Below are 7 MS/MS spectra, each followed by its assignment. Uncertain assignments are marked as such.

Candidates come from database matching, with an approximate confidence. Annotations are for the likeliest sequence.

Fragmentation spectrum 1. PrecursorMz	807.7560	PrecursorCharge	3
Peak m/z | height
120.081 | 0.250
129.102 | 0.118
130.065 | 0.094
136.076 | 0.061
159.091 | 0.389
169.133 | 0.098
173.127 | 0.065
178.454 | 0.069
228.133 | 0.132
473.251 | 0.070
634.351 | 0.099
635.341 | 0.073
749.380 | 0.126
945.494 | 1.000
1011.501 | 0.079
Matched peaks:
634.351  y6
749.380  y7 +D
945.494  y9 +PV
473.251  y9(2+)
228.133  b2 +VQ
1011.501  b10-H2O
120.081  immonium F
159.091  immonium W
Leading candidate: VQVQLSN[+0.9840]GTTFWIPVDGTTVTR as its M+1 isotope, probability 0.55

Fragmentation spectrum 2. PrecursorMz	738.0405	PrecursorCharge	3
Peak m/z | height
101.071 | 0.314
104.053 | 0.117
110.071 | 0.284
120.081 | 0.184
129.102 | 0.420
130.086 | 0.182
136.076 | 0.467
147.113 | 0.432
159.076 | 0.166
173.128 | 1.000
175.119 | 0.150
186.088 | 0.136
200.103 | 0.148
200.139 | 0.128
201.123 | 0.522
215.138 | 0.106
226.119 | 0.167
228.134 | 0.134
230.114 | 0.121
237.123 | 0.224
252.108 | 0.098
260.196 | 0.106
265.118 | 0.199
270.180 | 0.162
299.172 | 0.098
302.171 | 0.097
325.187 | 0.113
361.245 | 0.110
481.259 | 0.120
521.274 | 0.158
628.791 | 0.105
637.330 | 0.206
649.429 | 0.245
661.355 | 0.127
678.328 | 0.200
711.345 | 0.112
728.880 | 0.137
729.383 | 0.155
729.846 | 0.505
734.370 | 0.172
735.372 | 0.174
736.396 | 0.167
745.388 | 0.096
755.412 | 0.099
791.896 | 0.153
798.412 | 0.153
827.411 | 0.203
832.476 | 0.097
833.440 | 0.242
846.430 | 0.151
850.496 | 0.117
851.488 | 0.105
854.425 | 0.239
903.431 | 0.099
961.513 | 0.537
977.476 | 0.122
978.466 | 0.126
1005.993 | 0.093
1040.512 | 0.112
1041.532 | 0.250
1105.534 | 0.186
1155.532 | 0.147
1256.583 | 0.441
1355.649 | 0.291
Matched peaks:
147.113  y1 +K
260.196  y2 +I
361.245  y3 +T
661.355  y6 +NDA
798.412  y7 +H
1040.512  y9 +NQ
1155.532  y10 +D
1256.583  y11 +T
628.791  y11(2+)
1355.649  y12 +V
678.328  y12(2+)
791.896  y14(2+) +NI
827.411  y15(2+) +A
1005.993  y19(2+)
201.123  b2 +SL
302.171  b3 +T
129.102  y1-H2O
130.086  y1-NH3
173.128  a2
230.114  internal TGA
299.172  internal ANI
101.071  immonium Q
110.071  immonium H
Leading candidate: SLTGAQANIVTDNQHNDATIK as its M+1 isotope, probability 0.99

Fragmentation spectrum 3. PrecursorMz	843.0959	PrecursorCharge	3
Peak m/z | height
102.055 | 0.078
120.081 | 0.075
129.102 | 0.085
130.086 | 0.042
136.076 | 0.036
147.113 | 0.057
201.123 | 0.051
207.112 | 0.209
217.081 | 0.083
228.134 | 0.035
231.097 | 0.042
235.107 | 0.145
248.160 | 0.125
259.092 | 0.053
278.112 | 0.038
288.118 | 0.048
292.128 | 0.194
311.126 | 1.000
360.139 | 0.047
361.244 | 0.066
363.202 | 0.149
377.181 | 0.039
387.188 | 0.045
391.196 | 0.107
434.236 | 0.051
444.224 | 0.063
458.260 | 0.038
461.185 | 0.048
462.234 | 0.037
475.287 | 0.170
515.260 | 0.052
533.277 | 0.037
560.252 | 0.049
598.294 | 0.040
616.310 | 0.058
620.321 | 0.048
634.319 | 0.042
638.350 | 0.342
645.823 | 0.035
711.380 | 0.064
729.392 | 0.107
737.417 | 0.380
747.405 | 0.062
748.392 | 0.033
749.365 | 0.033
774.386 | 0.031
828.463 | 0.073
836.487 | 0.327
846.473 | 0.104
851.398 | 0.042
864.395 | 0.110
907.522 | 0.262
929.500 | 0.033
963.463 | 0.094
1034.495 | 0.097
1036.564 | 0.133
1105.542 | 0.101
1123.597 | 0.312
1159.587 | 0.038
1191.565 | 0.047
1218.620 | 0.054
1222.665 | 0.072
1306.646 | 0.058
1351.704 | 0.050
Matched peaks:
147.113  y1 +K
248.160  y2 +T
620.321  y6
749.365  y7 +E
864.395  y8 +D
963.463  y9 +V
1034.495  y10 +A
1105.542  y11 +A
1218.620  y12 +I
851.398  b8
129.102  y1-H2O
130.086  y1-NH3
1191.565  b12-H2O
102.055  immonium E
136.076  immonium Y
Leading candidate: LGMDSYAISIGTVIAAVDESVDATK as its M+1 isotope, probability 0.90

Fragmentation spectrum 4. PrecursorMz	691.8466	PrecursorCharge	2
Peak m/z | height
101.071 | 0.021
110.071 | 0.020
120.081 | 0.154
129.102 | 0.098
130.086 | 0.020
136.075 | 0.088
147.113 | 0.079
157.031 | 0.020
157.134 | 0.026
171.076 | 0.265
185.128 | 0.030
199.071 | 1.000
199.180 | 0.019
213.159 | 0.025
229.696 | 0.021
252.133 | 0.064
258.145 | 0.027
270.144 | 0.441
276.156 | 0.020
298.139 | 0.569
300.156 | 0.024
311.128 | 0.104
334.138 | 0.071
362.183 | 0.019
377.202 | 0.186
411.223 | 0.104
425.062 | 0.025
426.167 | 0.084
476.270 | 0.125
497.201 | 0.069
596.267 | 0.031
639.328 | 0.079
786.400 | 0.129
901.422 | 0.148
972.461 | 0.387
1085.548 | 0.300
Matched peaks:
147.113  y1 +K
276.156  y2 +E
377.202  y3 +T
476.270  y4 +V
639.328  y5 +Y
786.400  y6 +F
901.422  y7 +D
972.461  y8 +A
1085.548  y9 +I
199.071  b2 +[+26.0157]-DG
298.139  b3 +V
411.223  b4 +I
129.102  y1-H2O
130.086  y1-NH3
258.145  y2-H2O
171.076  a2
270.144  a3
157.134  internal IA-CO
185.128  internal IA
213.159  internal VI
300.156  internal IAD
334.138  internal ADF
426.167  internal DFY
497.201  internal ADFY
120.081  immonium F
136.075  immonium Y
Leading candidate: [+26.0157]-DGVIADFYVTEK, probability 0.85

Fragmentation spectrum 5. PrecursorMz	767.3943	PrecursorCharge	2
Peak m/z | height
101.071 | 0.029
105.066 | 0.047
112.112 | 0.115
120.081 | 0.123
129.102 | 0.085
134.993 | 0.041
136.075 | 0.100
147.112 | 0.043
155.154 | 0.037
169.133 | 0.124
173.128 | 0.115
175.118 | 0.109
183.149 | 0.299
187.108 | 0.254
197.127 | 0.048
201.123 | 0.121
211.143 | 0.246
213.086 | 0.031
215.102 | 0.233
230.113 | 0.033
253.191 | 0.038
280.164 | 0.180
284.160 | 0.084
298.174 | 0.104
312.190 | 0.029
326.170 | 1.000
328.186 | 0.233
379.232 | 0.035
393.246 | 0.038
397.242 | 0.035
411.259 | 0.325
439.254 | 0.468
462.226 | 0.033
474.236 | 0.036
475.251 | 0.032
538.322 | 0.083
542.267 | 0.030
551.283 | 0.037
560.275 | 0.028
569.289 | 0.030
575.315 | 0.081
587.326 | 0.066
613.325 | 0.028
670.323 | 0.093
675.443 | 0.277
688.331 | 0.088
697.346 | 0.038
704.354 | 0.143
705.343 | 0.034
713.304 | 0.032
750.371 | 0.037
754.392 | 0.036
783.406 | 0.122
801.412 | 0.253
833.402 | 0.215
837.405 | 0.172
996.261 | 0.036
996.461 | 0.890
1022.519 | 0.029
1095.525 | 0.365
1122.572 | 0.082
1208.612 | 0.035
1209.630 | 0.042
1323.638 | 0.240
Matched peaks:
175.118  y1 +R
462.226  y4 +TGE
575.315  y5 +L
704.354  y6 +E
833.402  y7 +E
996.461  y8 +Y
1095.525  y9 +V
1208.612  y10 +L
1323.638  y11 +D
211.143  b2 +[+26.0157]-IA
326.170  b3 +D
439.254  b4 +L
538.322  b5 +V
112.112  a1
183.149  a2
298.174  a3
411.259  a4
328.186  internal DLV
136.075  immonium Y
Leading candidate: [+26.0157]-IADLVYEELTGER, probability 0.85

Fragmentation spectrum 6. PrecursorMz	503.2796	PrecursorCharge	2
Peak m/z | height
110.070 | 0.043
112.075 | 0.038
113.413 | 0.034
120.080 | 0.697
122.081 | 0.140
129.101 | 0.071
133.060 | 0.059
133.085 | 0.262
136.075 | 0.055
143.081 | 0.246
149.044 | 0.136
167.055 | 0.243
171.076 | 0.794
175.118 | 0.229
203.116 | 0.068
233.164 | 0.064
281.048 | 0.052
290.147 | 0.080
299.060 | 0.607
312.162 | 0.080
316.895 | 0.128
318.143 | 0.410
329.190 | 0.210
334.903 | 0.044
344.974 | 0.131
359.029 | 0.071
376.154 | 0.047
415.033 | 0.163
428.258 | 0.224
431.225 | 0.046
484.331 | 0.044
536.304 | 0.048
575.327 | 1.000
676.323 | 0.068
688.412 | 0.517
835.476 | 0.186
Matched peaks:
175.118  y1 +R
329.190  y3 +GP
428.258  y4 +V
575.327  y5 +F
688.412  y6 +I
835.476  y7 +F
171.076  b2 +[+26.0157]-SG
318.143  b3 +F
431.225  b4 +I
312.162  y3-NH3
143.081  a2
290.147  a3
120.080  immonium F
Leading candidate: [+26.0157]-SGFIFVGPR, probability 0.85

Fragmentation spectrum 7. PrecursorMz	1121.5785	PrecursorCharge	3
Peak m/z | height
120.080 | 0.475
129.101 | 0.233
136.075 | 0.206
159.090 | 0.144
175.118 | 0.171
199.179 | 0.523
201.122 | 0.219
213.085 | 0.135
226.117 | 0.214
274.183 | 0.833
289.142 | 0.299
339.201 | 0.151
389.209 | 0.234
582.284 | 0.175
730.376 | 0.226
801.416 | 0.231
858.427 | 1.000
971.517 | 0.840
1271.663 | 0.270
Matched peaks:
175.118  y1 +R
274.183  y2 +V
389.209  y3 +D
730.376  y7
801.416  y8 +A
858.427  y9 +G
971.517  y10 +L
1271.663  y13 +SNV
226.117  internal PQ
339.201  internal PQI
582.284  internal PQINE
Leading candidate: VVPQINEGN[+0.9840]SVQLNIEQEVSNVLGANGAVDVR, probability 0.20 or VVPQINEGNSVQLN[+0.9840]IEQEVSNVLGANGAVDVR, probability 0.20 or VVPQIN[+0.9840]EGNSVQLNIEQEVSNVLGANGAVDVR, probability 0.20 or VVPQINEGNSVQLNIEQEVSNVLGANGAVDVR as its M+1 isotope, probability 0.15
Deamidation and a 13C precursor both add about 1 Da.

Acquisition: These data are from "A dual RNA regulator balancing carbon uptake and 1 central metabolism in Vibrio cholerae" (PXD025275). Organism of origin: Vibrio cholerae O1 biovar El Tor str. N16961. Anti-FLAG co-immunoprecipitation from mid-log LB cultures; SP3 cleanup, reduction, alkylation, trypsin digestion; nanoLC on Acclaim PepMap C18 (50 cm) coupled to Q Exactive Plus; Proteome Discoverer SequestHT search. Sample details: material: cell lysate immunoprecipitate; genotype: wild type with empty vector control; treatment: anti-FLAG pull-down; medium: LB; time: mid-log phase. The protease used was trypsin. The spectra come from Q Exactive Plus, and fragmentation was by HCD.